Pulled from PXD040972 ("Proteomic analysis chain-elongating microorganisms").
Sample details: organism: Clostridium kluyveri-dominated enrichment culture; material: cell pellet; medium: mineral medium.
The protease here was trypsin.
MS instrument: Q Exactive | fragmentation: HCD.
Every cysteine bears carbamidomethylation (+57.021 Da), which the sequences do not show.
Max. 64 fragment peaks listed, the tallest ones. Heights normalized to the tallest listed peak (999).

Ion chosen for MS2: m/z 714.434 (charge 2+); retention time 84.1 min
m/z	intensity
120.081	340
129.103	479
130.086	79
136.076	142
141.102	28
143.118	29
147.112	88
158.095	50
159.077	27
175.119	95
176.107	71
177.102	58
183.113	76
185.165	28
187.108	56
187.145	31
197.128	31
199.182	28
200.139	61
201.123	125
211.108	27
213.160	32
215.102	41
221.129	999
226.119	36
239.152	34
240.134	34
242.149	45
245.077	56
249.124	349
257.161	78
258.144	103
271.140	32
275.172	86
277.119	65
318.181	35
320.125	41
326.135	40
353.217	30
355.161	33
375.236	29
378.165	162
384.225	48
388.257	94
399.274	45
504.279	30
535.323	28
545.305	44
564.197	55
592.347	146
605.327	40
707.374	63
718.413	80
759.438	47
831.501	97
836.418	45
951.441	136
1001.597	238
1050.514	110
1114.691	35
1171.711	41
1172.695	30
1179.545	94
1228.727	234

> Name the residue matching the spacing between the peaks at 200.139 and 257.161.
The difference is 57.022, which corresponds to glycine (G), residue mass 57.021.

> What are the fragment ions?
mz,ion
175.119,y1 +R
375.236,y3 +VT
504.279,y4 +E
605.327,y5 +T
718.413,y6 +I
831.501,y7 +I
1001.597,y9 +GL
1114.691,y10 +I
1171.711,y11 +G
1228.727,y12 +G
200.139,b2 +AK
257.161,b3 +G
158.095,y1-NH3
183.113,b2-NH3
239.152,b3-H2O
240.134,b3-NH3

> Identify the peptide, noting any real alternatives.
AKGGIGLIITEVTR, 99%